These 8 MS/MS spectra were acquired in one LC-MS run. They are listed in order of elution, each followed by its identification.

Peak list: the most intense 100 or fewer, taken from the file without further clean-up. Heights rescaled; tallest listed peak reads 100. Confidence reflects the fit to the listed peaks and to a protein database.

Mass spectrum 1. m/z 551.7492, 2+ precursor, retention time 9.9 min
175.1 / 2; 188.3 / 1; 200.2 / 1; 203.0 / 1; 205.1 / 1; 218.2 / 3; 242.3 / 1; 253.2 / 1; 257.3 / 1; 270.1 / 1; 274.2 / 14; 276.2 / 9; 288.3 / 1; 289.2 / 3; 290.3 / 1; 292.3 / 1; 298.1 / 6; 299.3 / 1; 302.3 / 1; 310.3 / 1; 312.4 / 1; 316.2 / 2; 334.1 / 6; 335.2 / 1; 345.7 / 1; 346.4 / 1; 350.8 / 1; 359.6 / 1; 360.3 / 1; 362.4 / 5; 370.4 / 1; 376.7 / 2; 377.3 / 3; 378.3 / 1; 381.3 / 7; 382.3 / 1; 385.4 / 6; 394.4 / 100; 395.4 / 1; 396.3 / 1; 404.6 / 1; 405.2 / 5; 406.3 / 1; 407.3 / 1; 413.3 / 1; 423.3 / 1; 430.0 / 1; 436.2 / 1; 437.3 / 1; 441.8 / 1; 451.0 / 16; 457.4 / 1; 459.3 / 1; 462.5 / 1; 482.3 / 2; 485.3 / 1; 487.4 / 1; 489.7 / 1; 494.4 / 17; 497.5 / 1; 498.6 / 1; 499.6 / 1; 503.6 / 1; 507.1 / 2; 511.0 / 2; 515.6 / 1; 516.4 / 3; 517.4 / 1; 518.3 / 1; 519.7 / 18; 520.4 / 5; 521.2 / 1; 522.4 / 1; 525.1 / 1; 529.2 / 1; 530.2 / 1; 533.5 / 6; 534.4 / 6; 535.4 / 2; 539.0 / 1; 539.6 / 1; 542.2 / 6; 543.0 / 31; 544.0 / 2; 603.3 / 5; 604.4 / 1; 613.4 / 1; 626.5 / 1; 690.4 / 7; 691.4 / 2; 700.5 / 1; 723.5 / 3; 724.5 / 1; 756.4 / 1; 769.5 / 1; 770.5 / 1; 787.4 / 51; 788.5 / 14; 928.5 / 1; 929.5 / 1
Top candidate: DSLPSGSM[+15.9949]HR (0.99)
Peak annotations:
* 394.4 = y7^2+
* 787.4 = y7
* 543.0 = prec-18^2+
* 494.4 = y9^2+
* 451.0 = y8^2+
* 788.5 = y7 isotope
* 690.4 = y6
* 298.1 = b3-18
* 603.3 = y5
* 691.4 = y6 isotope
* 604.4 = y5 isotope

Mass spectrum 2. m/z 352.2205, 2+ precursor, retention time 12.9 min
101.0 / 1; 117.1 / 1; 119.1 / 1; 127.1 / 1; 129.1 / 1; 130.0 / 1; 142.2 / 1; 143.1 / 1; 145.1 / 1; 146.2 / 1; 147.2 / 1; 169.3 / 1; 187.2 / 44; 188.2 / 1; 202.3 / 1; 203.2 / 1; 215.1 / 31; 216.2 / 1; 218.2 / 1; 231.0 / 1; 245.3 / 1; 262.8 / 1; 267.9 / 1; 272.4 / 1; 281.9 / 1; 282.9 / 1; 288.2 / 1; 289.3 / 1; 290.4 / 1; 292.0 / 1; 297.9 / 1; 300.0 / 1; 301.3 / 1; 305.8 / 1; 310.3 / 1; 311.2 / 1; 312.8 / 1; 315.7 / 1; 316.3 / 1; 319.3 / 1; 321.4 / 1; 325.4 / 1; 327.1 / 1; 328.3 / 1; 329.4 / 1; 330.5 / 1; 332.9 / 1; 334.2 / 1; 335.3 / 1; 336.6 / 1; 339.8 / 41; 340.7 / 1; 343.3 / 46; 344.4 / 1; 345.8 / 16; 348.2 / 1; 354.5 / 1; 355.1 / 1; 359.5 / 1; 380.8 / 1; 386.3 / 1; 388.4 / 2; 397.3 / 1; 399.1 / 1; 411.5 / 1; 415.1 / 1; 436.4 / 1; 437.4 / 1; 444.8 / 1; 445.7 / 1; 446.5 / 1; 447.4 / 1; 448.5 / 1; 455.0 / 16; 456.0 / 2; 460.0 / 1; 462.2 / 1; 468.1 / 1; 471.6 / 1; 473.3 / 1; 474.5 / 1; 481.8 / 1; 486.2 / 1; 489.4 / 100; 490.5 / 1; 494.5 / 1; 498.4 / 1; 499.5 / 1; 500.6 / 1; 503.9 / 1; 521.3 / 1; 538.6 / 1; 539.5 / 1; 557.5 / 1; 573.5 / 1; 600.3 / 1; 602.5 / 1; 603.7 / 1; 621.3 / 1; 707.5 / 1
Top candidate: TITVAAK (0.90)
Peak annotations:
* 489.4 = y5
* 343.3 = prec-18^2+
* 187.2 = a2
* 215.1 = b2
* 490.5 = y5 isotope

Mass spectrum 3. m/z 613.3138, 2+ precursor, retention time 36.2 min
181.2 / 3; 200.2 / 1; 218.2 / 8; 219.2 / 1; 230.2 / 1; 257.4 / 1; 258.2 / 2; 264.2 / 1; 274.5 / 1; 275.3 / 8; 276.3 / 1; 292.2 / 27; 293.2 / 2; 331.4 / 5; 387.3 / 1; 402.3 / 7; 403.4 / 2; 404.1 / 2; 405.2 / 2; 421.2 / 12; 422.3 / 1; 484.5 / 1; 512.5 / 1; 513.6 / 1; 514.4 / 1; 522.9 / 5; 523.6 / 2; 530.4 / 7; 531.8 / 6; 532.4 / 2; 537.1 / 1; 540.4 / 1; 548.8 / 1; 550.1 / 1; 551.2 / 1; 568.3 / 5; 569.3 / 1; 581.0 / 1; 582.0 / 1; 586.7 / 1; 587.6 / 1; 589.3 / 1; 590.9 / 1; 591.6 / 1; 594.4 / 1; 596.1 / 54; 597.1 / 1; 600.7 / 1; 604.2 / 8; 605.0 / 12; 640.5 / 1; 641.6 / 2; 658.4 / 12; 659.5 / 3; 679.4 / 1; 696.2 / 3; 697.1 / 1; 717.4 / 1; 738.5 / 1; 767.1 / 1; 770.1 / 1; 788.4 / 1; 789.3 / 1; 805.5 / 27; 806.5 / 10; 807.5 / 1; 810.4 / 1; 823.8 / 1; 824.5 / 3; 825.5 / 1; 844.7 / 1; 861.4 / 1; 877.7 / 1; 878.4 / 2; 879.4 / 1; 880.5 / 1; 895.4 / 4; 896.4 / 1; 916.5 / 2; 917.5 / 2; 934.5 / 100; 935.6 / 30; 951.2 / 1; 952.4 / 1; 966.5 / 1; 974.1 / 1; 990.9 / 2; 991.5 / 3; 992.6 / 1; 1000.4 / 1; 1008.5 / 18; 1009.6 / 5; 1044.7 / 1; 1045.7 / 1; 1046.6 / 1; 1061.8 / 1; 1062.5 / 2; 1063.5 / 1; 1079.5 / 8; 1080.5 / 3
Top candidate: YQEFQQAIAK (0.99)
Peak annotations:
* 934.5 = y8
* 935.6 = y8 isotope
* 805.5 = y7
* 292.2 = b2
* 1008.5 = b8
* 658.4 = y6
* 421.2 = b3
* 806.5 = y7 isotope
* 604.2 = prec-18^2+
* 1079.5 = b9
* 275.3 = b2-17
* 218.2 = y2
* 402.3 = y4
* 530.4 = y5
* 531.8 = y9^2+
* 331.4 = y3
* 1009.6 = b8 isotope
* 522.9 = y9-18^2+
* 568.3 = b4
* 895.4 = b7
* 991.5 = b8-17
* 696.2 = b5
* 1080.5 = b9 isotope
* 824.5 = b6
* 659.5 = y6 isotope
* 404.1 = b3-17
* 878.4 = b7-17
* 403.4 = y4 isotope
* 896.4 = b7 isotope
* 422.3 = b3 isotope
* 569.3 = b4 isotope
* 825.5 = b6 isotope
* 992.6 = b8-17 isotope
* 697.1 = b5 isotope
* 879.4 = b7-17 isotope

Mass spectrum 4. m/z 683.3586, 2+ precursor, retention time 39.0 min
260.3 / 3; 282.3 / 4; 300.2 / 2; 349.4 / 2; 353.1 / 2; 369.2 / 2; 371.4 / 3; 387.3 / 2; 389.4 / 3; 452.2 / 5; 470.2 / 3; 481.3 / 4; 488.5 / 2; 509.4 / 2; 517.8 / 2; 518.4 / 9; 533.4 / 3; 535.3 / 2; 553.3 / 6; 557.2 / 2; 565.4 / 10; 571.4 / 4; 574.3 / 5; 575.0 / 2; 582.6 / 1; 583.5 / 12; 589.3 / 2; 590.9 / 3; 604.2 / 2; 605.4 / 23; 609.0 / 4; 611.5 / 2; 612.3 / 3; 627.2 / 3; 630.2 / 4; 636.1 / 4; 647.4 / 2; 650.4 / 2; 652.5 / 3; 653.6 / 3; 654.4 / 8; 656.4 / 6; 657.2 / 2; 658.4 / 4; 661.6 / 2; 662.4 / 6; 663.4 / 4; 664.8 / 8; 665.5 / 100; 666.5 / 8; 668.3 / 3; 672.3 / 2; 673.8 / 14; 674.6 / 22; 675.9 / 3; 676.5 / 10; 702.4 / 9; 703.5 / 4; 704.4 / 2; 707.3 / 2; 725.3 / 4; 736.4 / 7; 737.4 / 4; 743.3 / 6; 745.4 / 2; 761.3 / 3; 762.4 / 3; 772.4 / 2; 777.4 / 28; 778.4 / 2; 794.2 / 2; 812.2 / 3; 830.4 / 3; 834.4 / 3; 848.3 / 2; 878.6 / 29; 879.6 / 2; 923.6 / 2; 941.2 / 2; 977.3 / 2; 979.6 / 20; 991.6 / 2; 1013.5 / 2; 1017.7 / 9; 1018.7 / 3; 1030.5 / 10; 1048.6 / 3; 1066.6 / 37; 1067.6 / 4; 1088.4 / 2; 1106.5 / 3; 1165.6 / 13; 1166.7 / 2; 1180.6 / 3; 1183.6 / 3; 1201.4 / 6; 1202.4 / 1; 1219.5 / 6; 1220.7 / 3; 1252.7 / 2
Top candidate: ISVSTTTASEELK (0.99)
Peak annotations:
* 1066.6 = y10
* 878.6 = y8
* 777.4 = y7
* 605.4 = y5
* 674.6 = prec-18^2+
* 979.6 = y9
* 1165.6 = y11
* 583.5 = y11^2+
* 676.5 = y6
* 518.4 = y4
* 571.4 = b6-18
* 658.4 = y6-18
* 1067.6 = y10 isotope
* 282.3 = b3-18
* 371.4 = y3-18
* 1106.5 = b11
* 1048.6 = y10-18
* 830.4 = b9-18
* 260.3 = y2
* 470.2 = b5-18
* 1252.7 = y12
* 589.3 = b6
* 387.3 = b4
* 1166.7 = y11 isotope
* 879.6 = y8 isotope
* 778.4 = y7 isotope

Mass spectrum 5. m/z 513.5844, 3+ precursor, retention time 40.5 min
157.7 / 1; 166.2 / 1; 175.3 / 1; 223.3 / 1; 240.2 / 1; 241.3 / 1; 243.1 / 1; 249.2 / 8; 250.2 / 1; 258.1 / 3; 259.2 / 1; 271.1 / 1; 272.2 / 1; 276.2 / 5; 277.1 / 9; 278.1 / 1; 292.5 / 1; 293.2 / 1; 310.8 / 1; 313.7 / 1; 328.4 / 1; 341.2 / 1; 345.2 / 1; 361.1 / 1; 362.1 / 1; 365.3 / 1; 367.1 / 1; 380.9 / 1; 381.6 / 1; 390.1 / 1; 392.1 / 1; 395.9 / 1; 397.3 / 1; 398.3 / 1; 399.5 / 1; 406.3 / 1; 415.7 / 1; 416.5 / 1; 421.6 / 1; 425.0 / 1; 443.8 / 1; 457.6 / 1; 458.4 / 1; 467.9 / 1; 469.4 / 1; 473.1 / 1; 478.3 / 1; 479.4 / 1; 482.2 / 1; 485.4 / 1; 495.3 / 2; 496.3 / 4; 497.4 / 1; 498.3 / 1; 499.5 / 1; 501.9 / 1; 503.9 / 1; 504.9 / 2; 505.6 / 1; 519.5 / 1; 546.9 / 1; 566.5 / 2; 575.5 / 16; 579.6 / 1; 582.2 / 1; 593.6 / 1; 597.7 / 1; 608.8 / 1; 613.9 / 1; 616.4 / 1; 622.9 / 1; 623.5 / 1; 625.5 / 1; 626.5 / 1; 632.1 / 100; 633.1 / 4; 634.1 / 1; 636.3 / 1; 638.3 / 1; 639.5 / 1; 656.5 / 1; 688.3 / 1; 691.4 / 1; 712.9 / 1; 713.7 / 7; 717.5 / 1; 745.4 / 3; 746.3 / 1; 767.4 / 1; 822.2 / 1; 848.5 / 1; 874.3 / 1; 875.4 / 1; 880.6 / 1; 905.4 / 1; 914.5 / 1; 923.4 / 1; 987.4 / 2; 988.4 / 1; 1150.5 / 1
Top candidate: LYIEGDMTPKDEK (0.90)
Peak annotations:
* 632.1 = y11^2+ or b11^2+
* 575.5 = y10^2+
* 277.1 = b2
* 249.2 = a2
* 713.7 = y12^2+
* 276.2 = y2
* 258.1 = y2-18

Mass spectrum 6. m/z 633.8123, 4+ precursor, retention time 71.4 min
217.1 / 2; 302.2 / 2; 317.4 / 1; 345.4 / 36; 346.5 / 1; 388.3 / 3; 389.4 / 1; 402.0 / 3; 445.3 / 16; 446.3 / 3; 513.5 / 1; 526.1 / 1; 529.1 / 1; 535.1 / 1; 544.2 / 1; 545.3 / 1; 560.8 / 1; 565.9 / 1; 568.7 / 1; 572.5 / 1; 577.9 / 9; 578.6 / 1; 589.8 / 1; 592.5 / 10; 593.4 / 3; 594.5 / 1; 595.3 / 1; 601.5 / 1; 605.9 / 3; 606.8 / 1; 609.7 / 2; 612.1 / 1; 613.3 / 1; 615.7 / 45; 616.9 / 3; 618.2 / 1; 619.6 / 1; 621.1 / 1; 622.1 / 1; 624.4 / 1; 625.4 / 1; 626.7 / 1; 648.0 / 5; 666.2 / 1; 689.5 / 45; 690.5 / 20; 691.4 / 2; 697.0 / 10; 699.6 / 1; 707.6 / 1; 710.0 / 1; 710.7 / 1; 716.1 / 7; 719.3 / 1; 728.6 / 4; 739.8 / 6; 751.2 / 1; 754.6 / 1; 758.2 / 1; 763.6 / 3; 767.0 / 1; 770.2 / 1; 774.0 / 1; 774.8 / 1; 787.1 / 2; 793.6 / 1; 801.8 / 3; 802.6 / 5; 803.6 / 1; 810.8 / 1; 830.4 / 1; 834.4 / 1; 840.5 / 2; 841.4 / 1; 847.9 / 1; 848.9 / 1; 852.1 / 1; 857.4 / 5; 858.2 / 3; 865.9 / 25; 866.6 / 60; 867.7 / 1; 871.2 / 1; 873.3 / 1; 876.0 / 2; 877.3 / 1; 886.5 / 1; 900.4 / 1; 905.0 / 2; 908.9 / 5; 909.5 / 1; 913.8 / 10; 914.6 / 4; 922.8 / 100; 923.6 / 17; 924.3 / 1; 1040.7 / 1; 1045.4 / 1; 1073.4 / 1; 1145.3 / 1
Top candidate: IGAGDVTTDQQHTMFQLPFGAAAR (0.90)
Peak annotations:
* 922.8 = b17^2+
* 689.5 = y7
* 345.4 = y7^2+
* 865.9 = b16^2+
* 690.5 = y7 isotope
* 445.3 = y5
* 913.8 = b17-18^2+
* 592.5 = y6
* 802.6 = y8
* 728.6 = b14^2+
* 388.3 = y4
* 446.3 = y5 isotope
* 402.0 = y8^2+
* 593.4 = y6 isotope
* 803.6 = y8 isotope
* 389.4 = y4 isotope

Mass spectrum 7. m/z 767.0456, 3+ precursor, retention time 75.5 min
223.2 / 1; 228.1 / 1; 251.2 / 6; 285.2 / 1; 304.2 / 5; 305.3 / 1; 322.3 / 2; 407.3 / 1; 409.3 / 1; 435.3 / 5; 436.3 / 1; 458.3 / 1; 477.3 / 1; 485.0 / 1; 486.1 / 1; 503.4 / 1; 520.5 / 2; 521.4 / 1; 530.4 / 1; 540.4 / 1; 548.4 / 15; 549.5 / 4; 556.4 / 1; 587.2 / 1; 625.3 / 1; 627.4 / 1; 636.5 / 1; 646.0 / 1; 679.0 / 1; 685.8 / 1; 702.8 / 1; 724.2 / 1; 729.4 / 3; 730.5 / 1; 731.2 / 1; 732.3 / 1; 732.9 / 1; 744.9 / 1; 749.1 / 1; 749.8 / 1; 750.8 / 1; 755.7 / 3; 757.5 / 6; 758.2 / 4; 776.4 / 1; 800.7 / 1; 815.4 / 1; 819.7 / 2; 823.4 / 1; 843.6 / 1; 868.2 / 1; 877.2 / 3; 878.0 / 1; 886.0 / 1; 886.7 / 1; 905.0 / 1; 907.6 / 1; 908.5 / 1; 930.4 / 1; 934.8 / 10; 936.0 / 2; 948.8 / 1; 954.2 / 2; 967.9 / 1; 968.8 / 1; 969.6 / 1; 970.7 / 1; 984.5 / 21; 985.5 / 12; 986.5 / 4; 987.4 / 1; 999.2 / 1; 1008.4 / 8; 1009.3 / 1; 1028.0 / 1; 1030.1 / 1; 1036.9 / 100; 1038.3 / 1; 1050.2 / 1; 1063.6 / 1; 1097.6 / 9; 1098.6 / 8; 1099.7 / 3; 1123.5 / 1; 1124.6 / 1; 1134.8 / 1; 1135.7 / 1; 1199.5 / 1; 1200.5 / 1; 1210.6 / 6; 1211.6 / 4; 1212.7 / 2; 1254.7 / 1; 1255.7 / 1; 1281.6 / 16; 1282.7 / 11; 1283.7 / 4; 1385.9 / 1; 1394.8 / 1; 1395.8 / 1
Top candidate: NIGFDDSFIYDELALKPADR (0.90)
Peak annotations:
* 1036.9 = y18^2+
* 934.8 = y16^2+
* 1008.4 = y17^2+
* 877.2 = y15^2+
* 729.4 = y19^3+
* 819.7 = y14^2+

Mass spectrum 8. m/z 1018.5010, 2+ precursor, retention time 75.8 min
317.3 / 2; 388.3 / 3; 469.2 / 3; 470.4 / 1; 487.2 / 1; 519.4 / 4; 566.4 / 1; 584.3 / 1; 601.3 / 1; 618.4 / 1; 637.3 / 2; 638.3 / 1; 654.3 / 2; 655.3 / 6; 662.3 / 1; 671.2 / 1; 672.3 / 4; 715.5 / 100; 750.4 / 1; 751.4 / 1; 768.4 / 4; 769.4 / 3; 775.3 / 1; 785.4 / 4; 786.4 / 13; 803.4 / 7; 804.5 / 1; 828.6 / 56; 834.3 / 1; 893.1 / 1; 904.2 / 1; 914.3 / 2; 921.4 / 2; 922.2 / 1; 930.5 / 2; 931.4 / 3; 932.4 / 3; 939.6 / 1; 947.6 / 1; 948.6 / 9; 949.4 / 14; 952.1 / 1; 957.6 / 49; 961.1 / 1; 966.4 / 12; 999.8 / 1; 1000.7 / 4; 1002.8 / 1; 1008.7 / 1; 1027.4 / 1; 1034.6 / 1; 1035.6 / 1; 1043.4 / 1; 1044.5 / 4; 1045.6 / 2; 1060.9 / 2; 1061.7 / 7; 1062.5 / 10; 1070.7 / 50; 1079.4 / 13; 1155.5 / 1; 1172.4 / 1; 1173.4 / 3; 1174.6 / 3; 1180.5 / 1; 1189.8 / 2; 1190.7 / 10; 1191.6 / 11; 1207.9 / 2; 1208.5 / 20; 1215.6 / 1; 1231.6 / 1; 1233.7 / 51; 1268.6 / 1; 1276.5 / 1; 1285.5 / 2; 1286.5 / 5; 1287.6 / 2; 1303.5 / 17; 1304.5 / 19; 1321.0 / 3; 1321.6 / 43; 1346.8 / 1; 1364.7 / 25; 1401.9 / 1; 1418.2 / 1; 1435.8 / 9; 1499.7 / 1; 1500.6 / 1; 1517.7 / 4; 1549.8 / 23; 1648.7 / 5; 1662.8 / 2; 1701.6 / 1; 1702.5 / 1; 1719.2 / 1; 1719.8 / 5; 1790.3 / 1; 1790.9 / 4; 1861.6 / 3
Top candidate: DGNSINAMYLELPVMAAAR (0.99)
Peak annotations:
* 715.5 = y7
* 828.6 = y8
* 1233.7 = y11
* 1070.7 = y10
* 957.6 = y9
* 1321.6 = b12
* 1364.7 = y12
* 1549.8 = y14
* 1208.5 = b11
* 1304.5 = b12-17
* 1303.5 = b12-18
* 949.4 = b9-17
* 1079.4 = b10
* 786.4 = b8-17
* 966.4 = b9
* 1191.6 = b11-17
* 1190.7 = b11-18
* 1062.5 = b10-17
* 1435.8 = y13
* 803.4 = b8
* 655.3 = b7-17
* 1648.7 = b15
* 1719.8 = b16
* 519.4 = y5
* 785.4 = b8-18
* 672.3 = b7
* 1790.9 = b17
* 1517.7 = b14
* 388.3 = y4
* 469.2 = b5-18
* 654.3 = b7-18
* 804.5 = b8 isotope
* 470.4 = b5-18 isotope

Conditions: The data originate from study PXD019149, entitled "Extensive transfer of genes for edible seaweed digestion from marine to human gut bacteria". The sample analysed here came from Bacteroides thetaiotaomicron. Experimental condition: strain: 3731. The digesting enzyme was trypsin. Instrument = LTQ Orbitrap Classic; fragmentation = CID. Expect fragment mass errors of up to 0.5 m/z.